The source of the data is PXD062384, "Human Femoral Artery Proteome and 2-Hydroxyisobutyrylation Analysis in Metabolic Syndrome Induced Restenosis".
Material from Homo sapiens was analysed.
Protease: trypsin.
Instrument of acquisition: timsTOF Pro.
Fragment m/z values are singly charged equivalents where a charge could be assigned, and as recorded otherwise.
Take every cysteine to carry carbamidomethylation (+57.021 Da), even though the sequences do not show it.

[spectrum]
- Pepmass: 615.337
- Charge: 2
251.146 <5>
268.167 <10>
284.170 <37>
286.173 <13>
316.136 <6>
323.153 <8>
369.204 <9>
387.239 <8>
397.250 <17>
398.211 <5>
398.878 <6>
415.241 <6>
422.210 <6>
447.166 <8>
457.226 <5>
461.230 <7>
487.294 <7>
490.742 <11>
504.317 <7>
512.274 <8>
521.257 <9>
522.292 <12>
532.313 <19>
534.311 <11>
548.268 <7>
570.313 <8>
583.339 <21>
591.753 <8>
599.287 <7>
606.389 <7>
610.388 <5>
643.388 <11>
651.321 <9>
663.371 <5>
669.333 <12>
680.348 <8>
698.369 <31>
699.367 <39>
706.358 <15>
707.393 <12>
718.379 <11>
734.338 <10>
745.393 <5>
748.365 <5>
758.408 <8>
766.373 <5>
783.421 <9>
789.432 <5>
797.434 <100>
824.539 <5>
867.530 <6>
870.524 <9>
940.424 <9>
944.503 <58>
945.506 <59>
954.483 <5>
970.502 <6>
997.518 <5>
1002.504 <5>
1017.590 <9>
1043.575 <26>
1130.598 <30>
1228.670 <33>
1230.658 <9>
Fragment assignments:
b3-H2O	268.167
y2	284.170
b3	286.173
y3	397.250
b4-H2O	415.241
a5	504.317
y8++	522.292
b5	532.313
y4	583.339
y5-H2O	680.348
y5	698.369
y6	797.434
y7	944.503
y7 13C	945.506
y8	1043.575
y9	1130.598
Ranking:
* VSVFVDWIHK, confident, 99%
PTMs: none
Chemical formula: C60H88N14O14
Monoisotopic mass: 1228.6604 Da
Share of listed intensity explained: 52%
Cleavages seen: 8 of 9